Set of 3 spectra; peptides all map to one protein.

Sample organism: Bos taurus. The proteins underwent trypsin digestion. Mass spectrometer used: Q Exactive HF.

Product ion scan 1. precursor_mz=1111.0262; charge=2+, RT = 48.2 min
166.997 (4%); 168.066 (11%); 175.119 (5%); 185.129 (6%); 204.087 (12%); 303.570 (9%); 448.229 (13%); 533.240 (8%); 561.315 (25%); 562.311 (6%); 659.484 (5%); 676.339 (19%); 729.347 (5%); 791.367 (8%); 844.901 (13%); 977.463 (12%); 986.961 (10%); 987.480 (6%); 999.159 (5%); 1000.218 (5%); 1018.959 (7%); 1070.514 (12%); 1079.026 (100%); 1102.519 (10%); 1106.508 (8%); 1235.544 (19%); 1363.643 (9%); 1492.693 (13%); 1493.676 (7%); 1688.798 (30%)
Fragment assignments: 175.119 = y(1) +R, 448.229 = y(3) +WS, 561.315 = y(4) +I, 676.339 = y(5) +D, 791.367 = y(6) +D, 977.463 = y(8) +SV, 1106.508 = y(9) +E, 1235.544 = y(10) +E, 1363.643 = y(11) +K, 1492.693 = y(12) +E, 1688.798 = y(14) +PV, 844.901 = y(14)(2+), 1018.959 = y(17)(2+) +SNM(+15.99), 185.129 = b(2) +AL, 533.240 = b(5) +SNM(+15.99), 729.347 = b(7) +PV, 986.961 = y(17)-CH4SO(2+), 1079.026 = p-CH4SO(2+), 1102.519 = p-NH3(2+)
Candidates:
  ALSNM(+15.99)PVEKEESVDDIWSR | firm, 99%

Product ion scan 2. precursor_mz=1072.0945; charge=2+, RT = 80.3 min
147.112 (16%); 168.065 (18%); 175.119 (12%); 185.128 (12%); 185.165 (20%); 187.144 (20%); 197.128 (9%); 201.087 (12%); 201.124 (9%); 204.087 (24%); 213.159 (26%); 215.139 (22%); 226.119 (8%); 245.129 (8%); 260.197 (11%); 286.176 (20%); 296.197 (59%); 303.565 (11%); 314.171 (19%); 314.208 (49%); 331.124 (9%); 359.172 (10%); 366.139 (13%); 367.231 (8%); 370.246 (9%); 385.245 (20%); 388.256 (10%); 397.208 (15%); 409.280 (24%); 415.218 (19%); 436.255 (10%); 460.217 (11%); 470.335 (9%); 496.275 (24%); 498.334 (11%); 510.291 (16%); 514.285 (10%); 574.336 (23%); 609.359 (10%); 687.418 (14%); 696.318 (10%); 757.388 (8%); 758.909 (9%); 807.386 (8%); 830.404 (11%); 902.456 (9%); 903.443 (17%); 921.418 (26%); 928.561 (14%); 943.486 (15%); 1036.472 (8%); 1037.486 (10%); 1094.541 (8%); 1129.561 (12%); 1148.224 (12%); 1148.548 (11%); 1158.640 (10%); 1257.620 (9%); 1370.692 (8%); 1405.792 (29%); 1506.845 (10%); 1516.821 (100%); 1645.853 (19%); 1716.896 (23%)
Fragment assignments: 147.112 = y(1) +K, 260.197 = y(2) +I, 388.256 = y(3) +Q, 574.336 = y(4) +W, 687.418 = y(5) +L, 928.561 = y(7) +LQ, 1158.640 = y(9) +TE, 1516.821 = y(12) +PFN, 758.909 = y(12)(2+), 1645.853 = y(13) +E, 1716.896 = y(14) +A, 213.159 = b(2) +IV, 314.208 = b(3) +T, 498.334 = b(5) +IA, 370.246 = y(3)-H2O, 296.197 = b(3)-H2O, 409.280 = b(4)-H2O, 609.359 = b(6)-H2O, 185.165 = a(2), 470.335 = a(5), 185.128 = internal IA, 187.144 = internal TI-CO, 197.128 = internal TI-H2O, 201.087 = internal AE, 201.124 = internal VT, 215.139 = internal TI, 245.129 = internal PF, 286.176 = internal TIA, 314.171 = internal IAE, 359.172 = internal PFN, 385.245 = internal VTIA, 415.218 = internal TIAE, 460.217 = internal PFNT
Candidates:
  IVTIAEPFNTELQLWQIK | firm, 99%

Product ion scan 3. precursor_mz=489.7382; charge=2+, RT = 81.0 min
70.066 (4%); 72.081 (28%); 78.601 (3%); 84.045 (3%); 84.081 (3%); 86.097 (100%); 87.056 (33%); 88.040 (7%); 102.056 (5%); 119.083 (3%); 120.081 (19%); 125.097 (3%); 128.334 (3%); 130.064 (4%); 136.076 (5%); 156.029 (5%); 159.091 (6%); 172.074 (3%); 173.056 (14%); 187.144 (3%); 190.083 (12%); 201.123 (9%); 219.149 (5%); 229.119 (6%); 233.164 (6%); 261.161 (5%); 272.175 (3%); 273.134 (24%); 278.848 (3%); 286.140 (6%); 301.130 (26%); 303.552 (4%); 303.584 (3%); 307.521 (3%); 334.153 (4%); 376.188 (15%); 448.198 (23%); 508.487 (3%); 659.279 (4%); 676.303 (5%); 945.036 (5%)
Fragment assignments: 190.083 = y(2) +NG, 301.130 = b(2) +NW, 448.198 = b(3) +F, 676.303 = b(5) +LD, 172.074 = y(2)-H2O, 173.056 = y(2)-NH3, 286.140 = y(3)-NH3, 659.279 = b(5)-NH3, 87.056 = a(1), 273.134 = a(2), 201.123 = internal LD-CO, 229.119 = internal LD, 233.164 = internal FL-CO, 261.161 = internal FL, 334.153 = internal WF, 376.188 = internal FLD, 86.097 = Imm-L/I, 88.040 = Imm-D, 120.081 = Imm-F, 159.091 = Imm-W
Candidates:
  NWFLDLNG | good, 95%

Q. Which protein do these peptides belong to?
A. Glutamyl aminopeptidase (ENPEP, Q32LQ0).

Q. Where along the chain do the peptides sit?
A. ALSNMPVEKEESVDDIWSR (257-275), IVTIAEPFNTELQLWQIK (893-910), NWFLDLNG (949-956).

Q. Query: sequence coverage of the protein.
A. The sequence coverage is 45 of 956 residues, equal to 5%.